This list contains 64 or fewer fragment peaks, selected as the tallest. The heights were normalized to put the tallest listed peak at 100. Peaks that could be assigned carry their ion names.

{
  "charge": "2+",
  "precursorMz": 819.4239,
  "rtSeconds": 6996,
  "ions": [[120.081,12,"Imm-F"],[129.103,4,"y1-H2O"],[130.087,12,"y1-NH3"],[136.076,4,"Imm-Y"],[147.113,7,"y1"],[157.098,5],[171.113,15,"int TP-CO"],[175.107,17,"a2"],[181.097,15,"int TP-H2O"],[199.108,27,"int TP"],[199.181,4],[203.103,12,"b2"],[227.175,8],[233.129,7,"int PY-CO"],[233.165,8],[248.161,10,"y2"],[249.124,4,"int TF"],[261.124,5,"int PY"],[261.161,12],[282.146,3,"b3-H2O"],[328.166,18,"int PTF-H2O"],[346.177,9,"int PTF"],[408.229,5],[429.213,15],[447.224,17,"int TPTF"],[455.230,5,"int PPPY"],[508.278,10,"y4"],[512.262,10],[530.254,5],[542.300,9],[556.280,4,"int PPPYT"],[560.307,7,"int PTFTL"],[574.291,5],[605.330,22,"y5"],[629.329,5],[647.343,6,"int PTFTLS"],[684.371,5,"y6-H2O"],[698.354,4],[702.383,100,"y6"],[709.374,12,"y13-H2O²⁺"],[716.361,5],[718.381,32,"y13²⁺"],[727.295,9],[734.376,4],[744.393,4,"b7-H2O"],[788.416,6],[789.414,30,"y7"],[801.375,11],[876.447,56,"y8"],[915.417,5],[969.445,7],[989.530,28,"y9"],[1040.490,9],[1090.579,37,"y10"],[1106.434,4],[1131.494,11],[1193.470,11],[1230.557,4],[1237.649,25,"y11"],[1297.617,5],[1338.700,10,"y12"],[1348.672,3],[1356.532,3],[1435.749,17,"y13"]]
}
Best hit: TTPTFTLSSPPPYTK (99%)
Modified residues: none | Elemental formula: C76H116N16O24 | Mass error: -1.0 ppm | Matched intensity: 76% | Backbone bonds with an ion: 12 of 14 | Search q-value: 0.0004 | Protein's organism: Gallus gallus | Residues the ladder does not order: P12-Y13

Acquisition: Conditions of this sample: organism: Gallus gallus; fraction: high-pH fraction 7. Digestion protease: trypsin. Setup: Q Exactive, HCD.